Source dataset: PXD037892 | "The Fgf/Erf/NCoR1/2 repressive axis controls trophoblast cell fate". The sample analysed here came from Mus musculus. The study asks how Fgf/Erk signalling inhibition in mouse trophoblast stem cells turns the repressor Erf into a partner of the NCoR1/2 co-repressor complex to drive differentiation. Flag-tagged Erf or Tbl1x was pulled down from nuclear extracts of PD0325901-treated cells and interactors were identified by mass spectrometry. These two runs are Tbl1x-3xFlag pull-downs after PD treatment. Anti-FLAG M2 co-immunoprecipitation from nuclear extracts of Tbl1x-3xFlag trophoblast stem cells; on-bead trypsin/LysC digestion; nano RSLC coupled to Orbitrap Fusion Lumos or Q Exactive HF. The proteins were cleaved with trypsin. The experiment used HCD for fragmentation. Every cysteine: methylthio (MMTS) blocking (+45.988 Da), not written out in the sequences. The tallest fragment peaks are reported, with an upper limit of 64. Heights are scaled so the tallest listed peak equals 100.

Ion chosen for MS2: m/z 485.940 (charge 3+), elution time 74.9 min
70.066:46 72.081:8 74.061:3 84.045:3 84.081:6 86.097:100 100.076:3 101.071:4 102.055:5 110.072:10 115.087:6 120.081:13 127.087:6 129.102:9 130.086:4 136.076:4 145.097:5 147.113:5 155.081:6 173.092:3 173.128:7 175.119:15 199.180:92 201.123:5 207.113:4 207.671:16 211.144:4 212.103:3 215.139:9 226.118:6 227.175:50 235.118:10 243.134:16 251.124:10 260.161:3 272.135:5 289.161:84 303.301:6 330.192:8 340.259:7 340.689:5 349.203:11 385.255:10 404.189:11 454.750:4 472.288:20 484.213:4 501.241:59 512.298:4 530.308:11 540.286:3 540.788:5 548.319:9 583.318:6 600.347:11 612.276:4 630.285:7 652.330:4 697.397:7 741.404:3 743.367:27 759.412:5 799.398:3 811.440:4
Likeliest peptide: HPLLSPGGPQSPLR (99%)
Modifications: none; Chemical formula: C65H106N20O18; Theoretical neutral mass: 1454.7994 Da; Explained intensity: 36%; Bonds covered: 8 of 13; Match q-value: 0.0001; Source protein: Calmodulin-regulated spectrin-associated protein 3 (Camsap3, Q80VC9)
Annotated peaks: [(175.119, "y1"), (385.255, "y3"), (472.288, "y4"), (600.347, "y5"), (697.397, "y6"), (349.203, "y6 2+"), (811.440, "y8"), (454.750, "y9 2+"), (235.118, "b2"), (548.319, "b5"), (759.412, "b8"), (583.318, "y5-NH3"), (340.689, "y6-NH3 2+"), (330.192, "b3-H2O"), (530.308, "b5-H2O"), (741.404, "b8-H2O"), (212.103, "int(PGG)"), (70.066, "imm. P"), (84.045, "imm. Q-NH3"), (86.097, "imm. L/I"), (101.071, "imm. Q"), (110.072, "imm. H")]